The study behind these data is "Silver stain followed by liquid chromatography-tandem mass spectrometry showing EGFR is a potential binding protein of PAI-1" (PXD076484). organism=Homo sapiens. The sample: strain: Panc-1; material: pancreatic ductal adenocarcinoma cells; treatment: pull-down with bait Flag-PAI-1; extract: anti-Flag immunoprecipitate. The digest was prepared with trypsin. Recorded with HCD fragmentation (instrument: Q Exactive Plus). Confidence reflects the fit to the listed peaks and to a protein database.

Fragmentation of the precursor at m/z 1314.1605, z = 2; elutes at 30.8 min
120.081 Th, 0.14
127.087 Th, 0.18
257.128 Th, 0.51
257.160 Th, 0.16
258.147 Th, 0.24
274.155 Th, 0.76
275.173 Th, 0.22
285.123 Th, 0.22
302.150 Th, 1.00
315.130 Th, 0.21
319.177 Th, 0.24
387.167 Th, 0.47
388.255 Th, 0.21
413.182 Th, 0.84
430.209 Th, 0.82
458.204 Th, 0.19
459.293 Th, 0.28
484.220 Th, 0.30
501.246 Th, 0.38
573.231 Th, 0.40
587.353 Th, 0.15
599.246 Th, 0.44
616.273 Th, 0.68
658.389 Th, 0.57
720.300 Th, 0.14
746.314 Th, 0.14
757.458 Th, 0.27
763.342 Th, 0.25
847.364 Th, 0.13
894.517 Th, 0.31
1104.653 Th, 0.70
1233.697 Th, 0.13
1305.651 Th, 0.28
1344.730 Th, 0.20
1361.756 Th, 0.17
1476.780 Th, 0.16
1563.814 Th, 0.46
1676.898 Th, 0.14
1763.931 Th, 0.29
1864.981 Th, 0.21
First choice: (+26.02)-QFQADFTSLSDQEPLHVAQALQK
Chance of being right: 90%
Theoretical neutral mass: 2626.3027 Da
Share of listed intensity explained: 86%
Backbone bonds with an ion: 19 of 22
Species: Homo sapiens
Explained peaks:
y_2 275.17
y_3 388.26
y_4 459.29
y_5 587.35
y_6 658.39
y_7 757.46
y_8 894.52
y_10 1104.65
y_11 1233.70
y_12 1361.76
y_13 1476.78
y_14 1563.81
y_15 1676.90
y_16 1763.93
y_17 1864.98
b_2 302.15
b_3 430.21
b_4 501.25
b_5 616.27
b_6 763.34
y_2-H2O 257.16
y_2-NH3 258.15
y_12-NH3 1344.73
b_2-NH3 285.12
b_3-NH3 413.18
b_4-NH3 484.22
b_5-NH3 599.25
b_6-NH3 746.31
b_7-NH3 847.36
a_1 127.09
a_2 274.16
precursor-NH3(2+) 1305.65
internal QAD 315.13
imm. F 120.08